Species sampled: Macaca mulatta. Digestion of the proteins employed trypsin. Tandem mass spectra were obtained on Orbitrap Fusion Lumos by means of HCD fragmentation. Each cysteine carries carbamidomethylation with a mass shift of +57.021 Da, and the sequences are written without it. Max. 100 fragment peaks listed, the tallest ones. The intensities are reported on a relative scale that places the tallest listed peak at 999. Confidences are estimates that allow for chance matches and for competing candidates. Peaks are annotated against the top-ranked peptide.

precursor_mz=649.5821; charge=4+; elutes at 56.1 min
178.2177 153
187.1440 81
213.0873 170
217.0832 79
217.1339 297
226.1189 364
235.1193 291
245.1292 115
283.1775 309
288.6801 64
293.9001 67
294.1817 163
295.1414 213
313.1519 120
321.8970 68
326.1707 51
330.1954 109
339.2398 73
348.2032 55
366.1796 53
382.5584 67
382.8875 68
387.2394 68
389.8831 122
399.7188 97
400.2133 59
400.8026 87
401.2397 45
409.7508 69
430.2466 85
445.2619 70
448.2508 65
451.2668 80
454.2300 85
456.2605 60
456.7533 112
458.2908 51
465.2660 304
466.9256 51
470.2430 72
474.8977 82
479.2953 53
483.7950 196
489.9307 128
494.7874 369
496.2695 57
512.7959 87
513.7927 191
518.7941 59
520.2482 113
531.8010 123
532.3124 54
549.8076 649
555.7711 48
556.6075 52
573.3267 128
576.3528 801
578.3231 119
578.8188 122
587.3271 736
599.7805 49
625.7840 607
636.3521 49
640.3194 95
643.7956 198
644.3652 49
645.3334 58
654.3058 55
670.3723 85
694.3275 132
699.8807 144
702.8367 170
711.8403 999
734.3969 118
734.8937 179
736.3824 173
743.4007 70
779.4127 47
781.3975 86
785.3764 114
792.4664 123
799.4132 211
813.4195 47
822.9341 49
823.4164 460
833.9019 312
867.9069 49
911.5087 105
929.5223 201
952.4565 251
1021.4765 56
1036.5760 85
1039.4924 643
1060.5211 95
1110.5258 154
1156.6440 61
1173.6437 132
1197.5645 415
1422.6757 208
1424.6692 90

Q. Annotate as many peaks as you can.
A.
  213.0873 PD internal
  217.0832 SE internal
  217.1339 PF-CO internal
  226.1189 QP internal
  235.1193 b2
  245.1292 PF internal
  283.1775 PGK internal
  288.6801 y5++
  294.1817 y2
  295.1414 PQS-H2O internal
  313.1519 PQS internal
  326.1707 PDI internal
  330.1954 b3-H2O
  339.2398 PLK internal
  348.2032 b3
  401.2397 b7++
  430.2466 PGKF internal
  454.2300 PDIQ internal
  456.2605 b8-H2O++
  456.7533 b8-NH3++
  458.2908 b4-H2O
  465.2660 b8++
  466.9256 b12+++
  470.2430 QPFP internal
  474.8977 y13+++
  479.2953 y4
  513.7927 b9++
  520.2482 y9++
  555.7711 y10++
  576.3528 y5
  578.3231 b10-H2O++
  578.8188 b10-NH3++
  587.3271 b10++
  645.3334 precursor-NH3++++
  654.3058 y12-H2O++
  670.3723 b6-H2O
  699.8807 b12++
  702.8367 y13-H2O++
  711.8403 y13++
  734.3969 b13-H2O++
  734.8937 b13-NH3++
  736.3824 y6
  743.4007 b13++
  785.3764 y14++
  813.4195 b15-H2O++
  823.4164 y7
  833.9019 y15++
  911.5087 b8-H2O
  929.5223 b8
  952.4565 y8
  1021.4765 y9-H2O
  1039.4924 y9
  1060.5211 y19++
  1110.5258 y10
  1173.6437 b10
  1197.5645 y11
  1422.6757 y13

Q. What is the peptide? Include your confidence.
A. HPLKPDIQPFPQSASESCPGKFK
P(correct): 99%
Other contenders: -

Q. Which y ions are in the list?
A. y2, y4, y5, y6, y7, y8, y9, y10, y11, y13, y14, y15 and y19.

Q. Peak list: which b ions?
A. b2, b3, b7, b8, b9, b10, b12 and b13.

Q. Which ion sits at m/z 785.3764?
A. The signal at m/z 785.3764 is annotated y14++: the last 14 residues (FPQSASESCPGKFK), charge 2+.

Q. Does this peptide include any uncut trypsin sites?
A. Total missed: 1 (after K21).